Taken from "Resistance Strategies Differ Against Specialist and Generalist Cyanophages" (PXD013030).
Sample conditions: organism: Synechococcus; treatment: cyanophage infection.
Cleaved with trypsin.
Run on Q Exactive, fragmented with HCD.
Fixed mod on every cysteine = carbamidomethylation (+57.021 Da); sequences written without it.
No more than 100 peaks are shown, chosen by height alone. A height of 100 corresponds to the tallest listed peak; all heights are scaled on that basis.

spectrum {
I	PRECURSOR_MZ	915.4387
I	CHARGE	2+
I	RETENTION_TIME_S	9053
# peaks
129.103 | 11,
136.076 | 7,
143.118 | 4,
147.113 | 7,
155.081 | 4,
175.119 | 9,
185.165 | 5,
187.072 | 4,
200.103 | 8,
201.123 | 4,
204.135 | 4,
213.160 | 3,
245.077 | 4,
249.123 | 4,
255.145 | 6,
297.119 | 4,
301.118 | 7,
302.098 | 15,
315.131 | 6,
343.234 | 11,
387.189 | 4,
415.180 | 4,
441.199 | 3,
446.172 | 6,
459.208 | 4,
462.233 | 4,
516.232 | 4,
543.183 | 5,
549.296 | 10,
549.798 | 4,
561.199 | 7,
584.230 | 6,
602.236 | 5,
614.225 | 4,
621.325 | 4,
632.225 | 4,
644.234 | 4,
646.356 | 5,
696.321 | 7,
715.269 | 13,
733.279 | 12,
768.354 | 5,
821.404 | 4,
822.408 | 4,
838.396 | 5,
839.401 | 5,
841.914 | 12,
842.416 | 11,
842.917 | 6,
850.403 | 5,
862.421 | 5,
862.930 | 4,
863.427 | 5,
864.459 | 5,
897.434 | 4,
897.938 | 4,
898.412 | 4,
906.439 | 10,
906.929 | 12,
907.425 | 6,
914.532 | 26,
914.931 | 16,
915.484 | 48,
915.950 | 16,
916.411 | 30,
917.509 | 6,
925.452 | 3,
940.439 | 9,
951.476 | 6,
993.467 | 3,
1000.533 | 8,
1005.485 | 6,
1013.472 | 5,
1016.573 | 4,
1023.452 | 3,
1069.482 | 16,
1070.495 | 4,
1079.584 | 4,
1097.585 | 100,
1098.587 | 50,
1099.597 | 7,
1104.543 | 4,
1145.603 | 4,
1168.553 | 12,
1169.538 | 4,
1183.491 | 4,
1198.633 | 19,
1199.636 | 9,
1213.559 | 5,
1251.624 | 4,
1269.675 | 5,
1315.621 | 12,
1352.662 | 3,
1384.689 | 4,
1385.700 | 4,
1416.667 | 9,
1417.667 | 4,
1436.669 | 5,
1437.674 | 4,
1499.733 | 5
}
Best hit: AGAMDDATPPSDAIDAALK (99%)
Modifications: none
Molecular formula: C76H124N20O30S
Monoisotopic mass: 1828.8513 Da
Error: +6.3 ppm
Backbone bonds with an ion: 8 of 18
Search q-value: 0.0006
Neutral mass: 1828.863 Da
Order not shown by the fragments: A1-A3, P10-L18
Fragment ions: y1 at 147.113; y10 at 1000.533; y11 at 1097.585; y11^2 at 549.296; y12 at 1198.633; y13 at 1269.675; y14 at 1384.689; y15 at 1499.733; b3 at 200.103; b5 at 446.172; b6 at 561.199; b7 at 632.225; b8 at 733.279; y1-H2O at 129.103; y11-H2O at 1079.584; b6-H2O at 543.183; b7-H2O at 614.225; b8-H2O at 715.269; prec-H2O^2 at 906.439; prec-NH3^2 at 906.929; internal-DDA at 302.098; internal-SDAI at 387.189; internal-DAID at 415.180; y11^2 M+1 at 549.798; prec-NH3^2 M+1 at 907.425; y11 M+1 at 1098.587; y11 M+2 at 1099.597; y12 M+1 at 1199.636; y14 M+1 at 1385.700